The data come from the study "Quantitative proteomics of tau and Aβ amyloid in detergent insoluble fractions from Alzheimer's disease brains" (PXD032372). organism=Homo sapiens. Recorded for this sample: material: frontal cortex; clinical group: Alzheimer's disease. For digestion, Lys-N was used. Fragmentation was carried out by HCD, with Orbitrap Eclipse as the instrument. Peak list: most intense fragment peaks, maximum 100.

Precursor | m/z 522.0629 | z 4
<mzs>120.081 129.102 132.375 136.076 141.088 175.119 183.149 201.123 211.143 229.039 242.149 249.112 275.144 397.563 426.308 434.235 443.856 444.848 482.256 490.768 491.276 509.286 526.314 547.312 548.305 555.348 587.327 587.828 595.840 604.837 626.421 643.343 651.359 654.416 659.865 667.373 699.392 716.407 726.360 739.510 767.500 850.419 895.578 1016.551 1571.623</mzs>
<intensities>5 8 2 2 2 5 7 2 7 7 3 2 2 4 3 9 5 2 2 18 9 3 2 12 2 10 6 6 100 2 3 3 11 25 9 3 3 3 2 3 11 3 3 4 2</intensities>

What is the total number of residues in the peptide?
Residues: 18.

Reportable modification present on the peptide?
Nope.

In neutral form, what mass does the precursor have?
2084.222 Da. Working: subtract the proton mass 1.00728 from the m/z, then multiply by 4.

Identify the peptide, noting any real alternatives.
1. KALIEVLQPLIAEHQARR [99%]

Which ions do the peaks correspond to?
y1 (175.119); int. PL-CO (183.149); int. PL (211.143); int. LQ (242.149); y10(3+) (397.563); b4 (426.308); y7(2+) (434.235); y8-NH3(2+) (482.256); y8(2+) (490.768); y9(2+) (547.312); b5 (555.348); y10-NH3(2+) (587.327); y10-NH3(2+) M+1 (587.828); y10(2+) (595.840); a6 (626.421); y11-NH3(2+) (651.359); b6 (654.416); y11(2+) (659.865); y5 (667.373); y12(2+) (716.407); a7 (739.510); b7 (767.500); y7-NH3 (850.419)

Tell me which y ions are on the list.
y1, y5, y7, y8, y9, y10, y11 and y12.